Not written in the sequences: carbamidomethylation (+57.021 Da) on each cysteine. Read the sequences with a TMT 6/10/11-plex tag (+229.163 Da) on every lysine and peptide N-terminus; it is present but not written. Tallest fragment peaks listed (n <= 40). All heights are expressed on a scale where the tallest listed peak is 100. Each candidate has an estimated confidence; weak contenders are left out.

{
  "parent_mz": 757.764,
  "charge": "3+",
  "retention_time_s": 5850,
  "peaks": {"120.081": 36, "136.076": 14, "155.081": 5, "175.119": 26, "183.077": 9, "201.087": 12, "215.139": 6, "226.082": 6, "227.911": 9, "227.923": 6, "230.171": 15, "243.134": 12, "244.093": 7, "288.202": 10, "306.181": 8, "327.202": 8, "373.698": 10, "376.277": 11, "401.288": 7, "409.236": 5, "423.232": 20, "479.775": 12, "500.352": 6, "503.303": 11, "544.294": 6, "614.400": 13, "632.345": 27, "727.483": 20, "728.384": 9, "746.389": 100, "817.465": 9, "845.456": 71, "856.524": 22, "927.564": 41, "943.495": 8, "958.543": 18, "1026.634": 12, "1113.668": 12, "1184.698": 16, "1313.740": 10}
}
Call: TTAENVLEASVAEINVLIR (confidence 99%)
PTMs: only the fixed ones; Chemical formula: C96[13C]4H172N25[15N]O33; Bonds covered: 16 of 18; From protein: Zinc finger and BTB domain-containing protein 12 (ZBTB12, Q9Y330); Protein positions: 441-459; Organism: Homo sapiens; Observed mass: 2270.270 Da; Residues whose order the peaks leave open: T1-A3
Peak annotations:
175.119,y1+
183.077,int. AE-H2O
201.087,int. AE
215.139,int. LE-CO
226.082,int. EN-H2O
230.171,intact tag
243.134,int. LE
244.093,int. EN
288.202,y2+
327.202,int. NVL
401.288,y3+
500.352,y4+
503.303,b3+
614.400,y5+
632.345,b4+
727.483,y6+
728.384,b5-H2O+
746.389,b5+
817.465,a6+
845.456,b6+
856.524,y7+
927.564,y8+
958.543,b7+
1026.634,y9+
1113.668,y10+
1184.698,y11+
1313.740,y12+

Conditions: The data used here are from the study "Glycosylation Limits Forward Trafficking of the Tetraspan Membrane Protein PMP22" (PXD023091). Sample source (organism): Homo sapiens. Experimental condition: strain: HEK293; material: cell lysate; treatment: anti-myc co-immunoprecipitation (PMP22 bait); extract: anti-myc immunoprecipitate; method: TMT 6-plex, MudPIT LC-MS/MS. Proteins were digested with trypsin. Fragmentation was done with HCD.